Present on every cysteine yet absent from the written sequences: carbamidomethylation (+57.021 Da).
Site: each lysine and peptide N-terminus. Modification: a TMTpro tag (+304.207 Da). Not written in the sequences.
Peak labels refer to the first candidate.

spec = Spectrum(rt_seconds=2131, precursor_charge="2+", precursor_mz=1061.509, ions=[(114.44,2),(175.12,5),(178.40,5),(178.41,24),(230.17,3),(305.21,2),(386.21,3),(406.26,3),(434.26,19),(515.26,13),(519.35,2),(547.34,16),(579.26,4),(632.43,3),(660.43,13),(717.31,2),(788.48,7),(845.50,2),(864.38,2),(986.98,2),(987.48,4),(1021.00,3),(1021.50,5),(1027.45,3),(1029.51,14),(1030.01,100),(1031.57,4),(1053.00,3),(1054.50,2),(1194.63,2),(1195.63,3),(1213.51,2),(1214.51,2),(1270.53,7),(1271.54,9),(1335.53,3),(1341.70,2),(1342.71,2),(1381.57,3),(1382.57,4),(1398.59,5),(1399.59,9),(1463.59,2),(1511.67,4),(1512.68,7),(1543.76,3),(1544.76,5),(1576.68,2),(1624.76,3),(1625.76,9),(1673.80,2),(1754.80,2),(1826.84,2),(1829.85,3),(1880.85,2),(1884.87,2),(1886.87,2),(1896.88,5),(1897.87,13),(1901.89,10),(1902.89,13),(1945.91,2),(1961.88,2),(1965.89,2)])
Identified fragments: 434.26 is b1+, 547.34 is b2+, 1029.51 is precursor-CH4SO++, 660.43 is b3+, 515.26 is y4-CH4SO+, 1271.54 is y11-CH4SO+ 13C, 788.48 is b4+, 1270.53 is y11-CH4SO+, 1398.59 is y12-CH4SO+, 175.12 is y1+, 1031.57 is b7+, 579.26 is y4+, 1511.67 is y13-CH4SO+, 632.43 is a3+, 386.21 is y3-CH4SO+, 1027.45 is y8-CH4SO+, 1195.63 is b8+ 13C, 406.26 is a1+, 1624.76 is y14-CH4SO+, 1543.76 is b11+, 519.35 is a2+, 1194.63 is b8+, 1214.51 is y10-CH4SO+ 13C, 305.21 is whole tag, 1342.71 is b9+ 13C, 864.38 is y7-CH4SO+, 845.50 is b5+, 717.31 is y6-CH4SO+, 1341.70 is b9+, 1213.51 is y10-CH4SO+
Sequence: ELIQGGEYFSDEQM[Oxidation]R
Est. probability: 99%
Modified residues: oxidation on M14
Bond coverage: 10 of 14
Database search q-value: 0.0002
Precursor neutral mass: 2121.003 Da
Order taken from the database: G6-E7, S10-D11, E12-M14

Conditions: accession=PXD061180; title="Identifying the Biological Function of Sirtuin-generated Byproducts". Origin (species): Homo sapiens. Conditions of this sample: strain: HCT116; material: cell lysate; extract: soluble fraction after 48-58 °C heat gradient; multiplexed treatments: water control, O-acetyl-ADP-ribose, ADP-ribose, nicotinamide, NAD, AMP (1 mM each). The digesting enzyme was trypsin. Note that the data were acquired on Orbitrap Fusion Lumos with HCD fragmentation.